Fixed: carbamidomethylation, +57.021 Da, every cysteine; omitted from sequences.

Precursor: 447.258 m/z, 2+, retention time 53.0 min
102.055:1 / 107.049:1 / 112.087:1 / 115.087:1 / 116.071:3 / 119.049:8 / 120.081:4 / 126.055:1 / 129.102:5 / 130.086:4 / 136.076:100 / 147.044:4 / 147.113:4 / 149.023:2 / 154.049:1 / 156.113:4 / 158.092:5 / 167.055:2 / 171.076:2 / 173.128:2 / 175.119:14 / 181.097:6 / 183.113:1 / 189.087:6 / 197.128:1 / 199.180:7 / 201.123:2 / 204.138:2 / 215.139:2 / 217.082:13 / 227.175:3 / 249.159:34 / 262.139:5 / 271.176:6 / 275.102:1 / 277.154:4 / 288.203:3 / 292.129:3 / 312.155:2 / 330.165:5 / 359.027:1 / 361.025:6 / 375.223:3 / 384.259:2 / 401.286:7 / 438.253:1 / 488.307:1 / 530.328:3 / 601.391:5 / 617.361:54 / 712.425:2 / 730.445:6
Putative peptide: YISEILR
Estimated probability: 0.99
Cleavages seen: 6 of 6
Measured neutral mass: 892.501 Da
Residues whose order the peaks leave open: none
Labelled peaks:
102.055:1 "E immonium" / 107.049:1 "n/a" / 112.087:1 "R-17 immonium" / 115.087:1 "n/a" / 116.071:3 "n/a" / 119.049:8 "n/a" / 120.081:4 "n/a" / 126.055:1 "n/a" / 129.102:5 "n/a" / 130.086:4 "n/a" / 136.076:100 "Y immonium" / 147.044:4 "n/a" / 147.113:4 "n/a" / 149.023:2 "n/a" / 154.049:1 "n/a" / 156.113:4 "n/a" / 158.092:5 "y1-17" / 167.055:2 "n/a" / 171.076:2 "n/a" / 173.128:2 "int(IS-28)" / 175.119:14 "y1" / 181.097:6 "n/a" / 183.113:1 "int(IS-18)" / 189.087:6 "int(SE-28)" / 197.128:1 "n/a" / 199.180:7 "int(IL-28)" / 201.123:2 "int(IS)" / 204.138:2 "n/a" / 215.139:2 "n/a" / 217.082:13 "int(SE)" / 227.175:3 "int(IL)" / 249.159:34 "a2" / 262.139:5 "n/a" / 271.176:6 "y2-17" / 275.102:1 "n/a" / 277.154:4 "b2" / 288.203:3 "y2" / 292.129:3 "n/a" / 312.155:2 "int(ISE-18)" / 330.165:5 "int(ISE)" / 359.027:1 "n/a" / 361.025:6 "n/a" / 375.223:3 "n/a" / 384.259:2 "y3-17" / 401.286:7 "y3" / 438.253:1 "precursor-18^2" / 488.307:1 "n/a" / 530.328:3 "y4" / 601.391:5 "n/a" / 617.361:54 "y5" / 712.425:2 "n/a" / 730.445:6 "y6"

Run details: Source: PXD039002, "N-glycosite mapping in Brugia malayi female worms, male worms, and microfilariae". The sample was taken from Brugia malayi. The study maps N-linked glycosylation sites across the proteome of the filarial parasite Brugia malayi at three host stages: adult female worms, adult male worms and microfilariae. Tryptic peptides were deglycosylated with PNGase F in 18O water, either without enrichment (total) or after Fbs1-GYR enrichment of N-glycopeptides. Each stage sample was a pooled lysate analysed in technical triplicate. Experimental condition: material: microfilariae; time: microfilariae; treatment: PNGase F deglycosylation in 18O water; extract: total tryptic peptides (no enrichment). Cleavage enzyme: trypsin. Spectra from Q Exactive, fragmentation method HCD.